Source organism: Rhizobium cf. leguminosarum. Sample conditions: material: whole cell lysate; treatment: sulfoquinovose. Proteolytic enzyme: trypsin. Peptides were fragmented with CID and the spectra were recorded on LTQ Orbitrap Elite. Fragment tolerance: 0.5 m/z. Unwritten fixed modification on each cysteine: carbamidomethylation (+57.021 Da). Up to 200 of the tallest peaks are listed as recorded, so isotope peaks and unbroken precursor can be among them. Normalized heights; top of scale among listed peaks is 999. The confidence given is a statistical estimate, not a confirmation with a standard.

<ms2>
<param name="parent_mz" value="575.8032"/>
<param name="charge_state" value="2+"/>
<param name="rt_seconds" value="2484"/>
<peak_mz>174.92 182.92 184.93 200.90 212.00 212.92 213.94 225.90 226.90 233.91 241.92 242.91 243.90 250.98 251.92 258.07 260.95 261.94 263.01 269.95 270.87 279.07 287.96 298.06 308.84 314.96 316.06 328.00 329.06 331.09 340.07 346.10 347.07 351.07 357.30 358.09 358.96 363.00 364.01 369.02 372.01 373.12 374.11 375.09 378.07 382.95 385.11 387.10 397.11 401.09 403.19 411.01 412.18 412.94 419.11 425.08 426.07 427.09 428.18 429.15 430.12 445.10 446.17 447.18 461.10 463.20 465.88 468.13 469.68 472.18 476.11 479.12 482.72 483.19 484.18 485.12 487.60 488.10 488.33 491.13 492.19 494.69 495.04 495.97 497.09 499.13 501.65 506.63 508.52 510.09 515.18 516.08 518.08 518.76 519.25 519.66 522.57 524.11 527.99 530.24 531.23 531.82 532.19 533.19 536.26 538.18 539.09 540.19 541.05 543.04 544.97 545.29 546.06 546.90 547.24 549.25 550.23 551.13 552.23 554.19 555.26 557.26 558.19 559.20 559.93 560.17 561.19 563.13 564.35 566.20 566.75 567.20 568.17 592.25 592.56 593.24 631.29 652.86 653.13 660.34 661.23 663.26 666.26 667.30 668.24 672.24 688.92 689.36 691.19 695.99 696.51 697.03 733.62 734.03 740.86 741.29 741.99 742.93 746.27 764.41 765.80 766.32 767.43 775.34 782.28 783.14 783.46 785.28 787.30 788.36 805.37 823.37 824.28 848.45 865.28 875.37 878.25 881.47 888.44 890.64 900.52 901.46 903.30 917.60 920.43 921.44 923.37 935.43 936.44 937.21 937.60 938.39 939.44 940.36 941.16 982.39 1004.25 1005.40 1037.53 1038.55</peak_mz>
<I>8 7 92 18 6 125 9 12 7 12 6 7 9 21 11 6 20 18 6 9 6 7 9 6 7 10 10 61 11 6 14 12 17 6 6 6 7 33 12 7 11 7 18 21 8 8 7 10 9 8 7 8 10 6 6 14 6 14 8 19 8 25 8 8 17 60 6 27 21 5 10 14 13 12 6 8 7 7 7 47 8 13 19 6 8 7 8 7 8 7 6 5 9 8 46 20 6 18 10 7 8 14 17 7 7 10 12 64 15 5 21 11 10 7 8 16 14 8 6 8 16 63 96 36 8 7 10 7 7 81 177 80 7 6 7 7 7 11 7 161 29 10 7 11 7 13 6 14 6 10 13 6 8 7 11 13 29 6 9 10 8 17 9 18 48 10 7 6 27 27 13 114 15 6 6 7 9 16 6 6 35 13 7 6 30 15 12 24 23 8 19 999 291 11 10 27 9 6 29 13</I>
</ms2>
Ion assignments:
y3: 363.00
y6: 660.34
y7: 823.37
y8: 938.39
y8++: 469.68
y9: 1037.53
y9++: 519.25
b2: 212.92
b3: 328.00
b4: 491.13
y8-H2O: 920.43
a2: 184.93
a4: 463.20
precursor-H2O++: 566.75
b4 M+1: 492.19
y6 M+1: 661.23
y7 M+1: 824.28
y8-H2O M+1: 921.44
y8 M+1: 939.44
y9 M+1: 1038.55
Proposed peptide: LVDYSPISEK
ID confidence: tentative
Close rivals: LVDYSPLSEK, tentative